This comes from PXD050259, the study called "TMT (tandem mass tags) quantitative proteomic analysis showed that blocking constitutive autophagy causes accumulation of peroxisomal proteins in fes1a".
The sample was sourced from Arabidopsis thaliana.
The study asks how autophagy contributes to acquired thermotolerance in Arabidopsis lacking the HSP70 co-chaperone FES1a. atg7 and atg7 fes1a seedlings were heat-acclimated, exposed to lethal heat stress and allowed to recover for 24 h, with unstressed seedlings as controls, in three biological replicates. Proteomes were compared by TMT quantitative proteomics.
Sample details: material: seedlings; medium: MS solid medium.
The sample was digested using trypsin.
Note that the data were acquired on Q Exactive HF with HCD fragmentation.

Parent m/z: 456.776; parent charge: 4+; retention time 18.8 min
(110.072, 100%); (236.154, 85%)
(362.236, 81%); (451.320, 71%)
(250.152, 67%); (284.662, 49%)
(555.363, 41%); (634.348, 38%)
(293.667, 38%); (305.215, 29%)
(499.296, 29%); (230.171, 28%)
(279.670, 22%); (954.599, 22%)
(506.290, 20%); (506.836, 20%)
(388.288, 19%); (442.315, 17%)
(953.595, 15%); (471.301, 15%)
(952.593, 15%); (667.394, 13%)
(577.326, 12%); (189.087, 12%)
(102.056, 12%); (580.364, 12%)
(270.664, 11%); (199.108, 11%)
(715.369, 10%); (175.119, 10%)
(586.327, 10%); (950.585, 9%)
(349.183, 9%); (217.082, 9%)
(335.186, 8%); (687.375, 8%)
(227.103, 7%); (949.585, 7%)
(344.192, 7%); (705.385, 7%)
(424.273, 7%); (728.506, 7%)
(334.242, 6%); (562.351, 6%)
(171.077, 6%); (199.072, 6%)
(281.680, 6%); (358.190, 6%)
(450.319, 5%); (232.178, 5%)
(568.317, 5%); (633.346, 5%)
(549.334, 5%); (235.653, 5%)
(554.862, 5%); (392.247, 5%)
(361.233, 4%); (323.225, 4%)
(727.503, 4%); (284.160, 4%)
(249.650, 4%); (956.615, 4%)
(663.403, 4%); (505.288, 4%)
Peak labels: 451.32 [y1 +K[+304.2071]] | 442.32 [y2(2+) +K[+304.2071]] | 506.84 [y3(2+) +E] | 555.36 [y4(2+) +P] | 663.40 [y6(2+) +SE] | 362.24 [b1 +[+304.2071]-G] | 499.30 [b2 +H] | 250.15 [b2(2+)] | 586.33 [b3 +S] | 293.67 [b3(2+)] | 715.37 [b4 +E] | 358.19 [b4(2+)] | 568.32 [b3-H2O] | 284.66 [b3-H2O(2+)] | 349.18 [b4-H2O(2+)] | 334.24 [a1] | 471.30 [a2] | 687.38 [a4] | 189.09 [int SE-CO] | 199.07 [int SE-H2O] | 199.11 [int EP-CO] | 217.08 [int SE] | 227.10 [int EP] | 562.35 [int EK[+304.2071]] | 102.06 [imm(E)] | 110.07 [imm(H)] | 305.22 [cleaved tag]
Best candidate: [+304.2071]-GHSEPEK[+304.2071]K[+304.2071]
How sure: confident
Calculated mass: 1823.0723 Da | Share of listed intensity explained: 60% | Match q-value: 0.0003 | Precursor neutral mass: 1823.075 Da